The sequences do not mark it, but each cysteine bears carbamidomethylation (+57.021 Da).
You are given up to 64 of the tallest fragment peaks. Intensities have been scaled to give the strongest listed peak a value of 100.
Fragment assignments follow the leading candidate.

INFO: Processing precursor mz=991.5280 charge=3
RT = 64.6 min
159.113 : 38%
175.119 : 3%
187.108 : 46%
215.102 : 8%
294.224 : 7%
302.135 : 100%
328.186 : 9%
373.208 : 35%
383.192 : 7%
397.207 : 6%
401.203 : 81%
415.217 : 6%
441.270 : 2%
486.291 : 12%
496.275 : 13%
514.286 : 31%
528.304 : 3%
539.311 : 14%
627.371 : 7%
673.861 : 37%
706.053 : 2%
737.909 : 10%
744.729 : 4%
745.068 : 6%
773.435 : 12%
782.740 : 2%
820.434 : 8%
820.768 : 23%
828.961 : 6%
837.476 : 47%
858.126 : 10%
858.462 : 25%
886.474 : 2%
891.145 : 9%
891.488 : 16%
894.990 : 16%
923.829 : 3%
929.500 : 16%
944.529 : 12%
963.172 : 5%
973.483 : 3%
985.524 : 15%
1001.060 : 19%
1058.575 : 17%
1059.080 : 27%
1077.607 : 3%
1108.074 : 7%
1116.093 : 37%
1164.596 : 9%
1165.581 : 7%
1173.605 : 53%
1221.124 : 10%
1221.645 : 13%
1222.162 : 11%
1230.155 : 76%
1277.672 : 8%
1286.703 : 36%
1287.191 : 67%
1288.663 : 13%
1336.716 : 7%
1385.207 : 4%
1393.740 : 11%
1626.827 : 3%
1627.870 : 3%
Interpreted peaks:
- y1 +R, 175.119
- y9, 1077.607
- y9++, 539.311
- y12++ +PGD, 673.861
- y13++ +K, 737.909
- y14++ +A, 773.435
- y15++ +K, 837.476
- y16++ +D, 894.990
- y17++ +V, 944.529
- y18++ +L, 1001.060
- y19++ +D, 1058.575
- y20++ +D, 1116.093
- y21++ +D, 1173.605
- y22++ +L, 1230.155
- y23++ +I, 1286.703
- y25++ +DV, 1393.740
- y25+++, 929.500
- b2 +SV, 187.108
- b3 +D, 302.135
- b4 +V, 401.203
- b5 +I, 514.286
- b6 +L, 627.371
- y15-NH3++, 828.961
- y16-NH3++, 886.474
- y21-H2O++, 1164.596
- y22-NH3++, 1221.645
- y23-H2O++, 1277.672
- b4-H2O, 383.192
- b5-H2O, 496.275
- a2, 159.113
- a4, 373.208
- a5, 486.291
- precursor-H2O+++, 985.524
- internal VD, 215.102
- internal DVI, 328.186
- internal DVIL, 441.270
- y19++ isotope, 1059.080
Leading candidate: SVDVILDDDLVDKAKPGDRVQVVGTYR
ID confidence: 99%
Modified residues: none
Molecular formula: C129H214N36O44
Calculated monoisotopic mass: 2971.5615 Da
Mass error: +0.2 ppm
Matched intensity: 77%
Protein match: DNA replication licensing factor MCM3 (MCM3, P25205)
Residues: 216-242

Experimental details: Sample origin: Homo sapiens. Sample details: extract: whole proteome; method: triplex SILAC (light/medium/heavy), basic reversed-phase fractionation, Q Exactive; silac mix: light lenalidomide 1 uM, medium lenalidomide 10 uM, heavy DMSO; fraction: 04. Digest: trypsin. Fragmented by HCD.